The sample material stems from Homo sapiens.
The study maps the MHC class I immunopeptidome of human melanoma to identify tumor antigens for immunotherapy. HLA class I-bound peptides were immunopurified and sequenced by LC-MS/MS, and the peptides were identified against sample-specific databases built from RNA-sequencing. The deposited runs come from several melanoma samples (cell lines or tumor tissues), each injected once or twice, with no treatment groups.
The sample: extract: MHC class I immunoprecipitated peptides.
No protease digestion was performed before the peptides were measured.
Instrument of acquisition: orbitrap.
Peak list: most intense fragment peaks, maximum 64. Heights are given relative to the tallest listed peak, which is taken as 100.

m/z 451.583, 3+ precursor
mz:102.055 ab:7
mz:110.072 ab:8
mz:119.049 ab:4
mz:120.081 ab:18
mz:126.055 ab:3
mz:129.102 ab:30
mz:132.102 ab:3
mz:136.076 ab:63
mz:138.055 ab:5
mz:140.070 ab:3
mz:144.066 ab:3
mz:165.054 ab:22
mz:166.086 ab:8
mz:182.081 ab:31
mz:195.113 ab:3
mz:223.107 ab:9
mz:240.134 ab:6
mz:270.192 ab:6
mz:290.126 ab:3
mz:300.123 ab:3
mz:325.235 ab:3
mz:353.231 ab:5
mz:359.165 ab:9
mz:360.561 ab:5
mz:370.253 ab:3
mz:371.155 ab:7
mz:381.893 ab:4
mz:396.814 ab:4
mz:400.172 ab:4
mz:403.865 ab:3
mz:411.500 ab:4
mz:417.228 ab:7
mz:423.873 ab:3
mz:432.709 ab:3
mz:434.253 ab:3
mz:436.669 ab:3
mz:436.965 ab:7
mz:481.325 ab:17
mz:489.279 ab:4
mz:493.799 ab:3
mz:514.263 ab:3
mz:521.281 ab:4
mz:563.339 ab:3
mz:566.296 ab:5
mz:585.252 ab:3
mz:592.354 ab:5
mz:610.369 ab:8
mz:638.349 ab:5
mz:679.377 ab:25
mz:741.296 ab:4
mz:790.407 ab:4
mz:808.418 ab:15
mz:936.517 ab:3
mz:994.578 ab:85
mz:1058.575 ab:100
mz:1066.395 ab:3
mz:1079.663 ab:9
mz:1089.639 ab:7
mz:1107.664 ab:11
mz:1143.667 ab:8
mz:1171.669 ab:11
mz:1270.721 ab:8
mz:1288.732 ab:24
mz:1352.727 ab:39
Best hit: RLM[Oxidation]KELRDIY
Confidence: secure, 99%
Modified residues: oxidation on M3
Elemental formula: C59H101N17O17S
Theoretical neutral mass: 1351.7282 Da
Cleavages seen: 7 of 9
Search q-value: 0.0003
Observed mass: 1351.727 Da
Residues the ladder does not order: R1-L2, R7-D8
Fragment annotation:
- 102.055: E immonium
- 136.076: Y immonium
- 182.081: y1
- 270.192: b2
- 353.231: b3-CH4SO
- 417.228: b3
- 481.325: b4-CH4SO
- 514.263: int. ELRD
- 521.281: b8-NH3²⁺
- 566.296: y4
- 610.369: b5-CH4SO
- 679.377: y5
- 790.407: y6-H2O
- 808.418: y6
- 936.517: y7
- 994.578: b8-CH4SO
- 1058.575: b8
- 1107.664: b9-CH4SO
- 1143.667: a9
- 1171.669: b9
- 1352.727: precursor